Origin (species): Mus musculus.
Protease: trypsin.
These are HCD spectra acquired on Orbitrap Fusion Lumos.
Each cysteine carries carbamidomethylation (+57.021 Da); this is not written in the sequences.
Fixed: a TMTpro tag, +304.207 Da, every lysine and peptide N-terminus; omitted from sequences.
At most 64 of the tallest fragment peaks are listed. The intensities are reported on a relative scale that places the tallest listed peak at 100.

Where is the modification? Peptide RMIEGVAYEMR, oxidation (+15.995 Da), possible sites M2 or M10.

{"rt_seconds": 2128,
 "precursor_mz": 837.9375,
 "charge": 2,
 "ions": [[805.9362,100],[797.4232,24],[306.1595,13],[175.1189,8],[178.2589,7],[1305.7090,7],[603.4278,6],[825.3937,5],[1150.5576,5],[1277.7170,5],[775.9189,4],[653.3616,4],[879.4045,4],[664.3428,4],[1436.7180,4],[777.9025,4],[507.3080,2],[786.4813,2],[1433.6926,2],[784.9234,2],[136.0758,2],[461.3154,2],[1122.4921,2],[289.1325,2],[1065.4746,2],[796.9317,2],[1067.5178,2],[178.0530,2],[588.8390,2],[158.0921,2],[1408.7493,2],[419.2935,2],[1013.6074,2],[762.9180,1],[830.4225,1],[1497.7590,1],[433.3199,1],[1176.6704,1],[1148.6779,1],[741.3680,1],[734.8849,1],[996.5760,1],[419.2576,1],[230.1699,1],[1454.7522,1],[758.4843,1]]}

Take y2 at 306.1595, y7 at 825.3937 and y9 at 1067.5178: this evidence fits M2 and not M10. The location is M2: RM(+15.99)IEGVAYEMR.

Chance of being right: 0.99
Fragment matches: 136.0758 immonium Y; 158.0921 y1-17; 175.1189 y1; 289.1325 y2-17; 306.1595 y2; 433.3199 a1; 461.3154 b1; 786.4813 b4-64; 805.9362 parent-64^2+; 825.3937 y7; 1013.6074 b7-64; 1067.5178 y9; 1150.5576 y10-64; 1176.6704 b8-64; 1305.7090 b9-64